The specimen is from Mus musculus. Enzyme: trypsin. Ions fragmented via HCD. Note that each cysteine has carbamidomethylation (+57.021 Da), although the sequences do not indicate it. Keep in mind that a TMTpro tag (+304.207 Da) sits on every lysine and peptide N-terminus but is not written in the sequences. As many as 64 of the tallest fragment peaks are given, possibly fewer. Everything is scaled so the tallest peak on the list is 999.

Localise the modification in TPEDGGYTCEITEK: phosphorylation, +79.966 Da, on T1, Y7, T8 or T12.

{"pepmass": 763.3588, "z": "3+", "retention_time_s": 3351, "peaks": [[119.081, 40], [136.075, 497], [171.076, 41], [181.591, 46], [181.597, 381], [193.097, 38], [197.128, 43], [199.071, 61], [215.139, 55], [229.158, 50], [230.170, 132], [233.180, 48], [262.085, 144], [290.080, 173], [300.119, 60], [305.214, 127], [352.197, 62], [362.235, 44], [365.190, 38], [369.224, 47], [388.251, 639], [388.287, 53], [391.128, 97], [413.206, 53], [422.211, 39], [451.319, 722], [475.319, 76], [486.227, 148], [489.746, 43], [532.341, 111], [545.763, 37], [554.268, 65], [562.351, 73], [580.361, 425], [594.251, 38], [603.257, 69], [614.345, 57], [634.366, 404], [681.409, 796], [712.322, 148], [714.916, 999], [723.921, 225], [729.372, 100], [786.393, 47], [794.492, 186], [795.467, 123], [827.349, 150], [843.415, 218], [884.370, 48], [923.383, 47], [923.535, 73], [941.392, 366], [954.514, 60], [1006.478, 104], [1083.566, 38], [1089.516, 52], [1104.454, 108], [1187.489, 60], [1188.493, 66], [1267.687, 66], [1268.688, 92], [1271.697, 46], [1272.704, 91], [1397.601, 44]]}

Evidence: b3 at 712.322, b4 at 827.349 and b6 at 941.392. Fits T1. Does not fit Y7. Judged by b3 at 712.322, b4 at 827.349 and b6 at 941.392, the fit is to T1 and not to T8. Putting the modification on T1 matches y3 at 681.409, y4 at 794.492 and b6 at 941.392; putting it on T12 does not. Assigned site T1: T(ph)PEDGGYTCEITEK.

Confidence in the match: 99%
Matched peaks: y1 +K 451.319, y2 +E 580.361, y3 +T 681.409, y4 +I 794.492, y5 +E 923.535, y6 +C 1083.566, b1 +T(ph) 486.227, b3 +PE 712.322, b4 +D 827.349, b5 +G 884.370, b6 +G 941.392, b7 +Y 1104.454, y2-H2O 562.351, b3-H3PO4 614.345, b4-H3PO4 729.372, b5-H3PO4 786.393, b6-H3PO4 843.415, b6-H2O 923.383, b7-H3PO4 1006.478, b8-H2O 1187.489, int IT-H2O 197.128, int IT 215.139, int TC 262.085, int CE 290.080, int TCE 391.128, immonium Y 136.075, whole tag 305.214, b8-H2O 13C 1188.493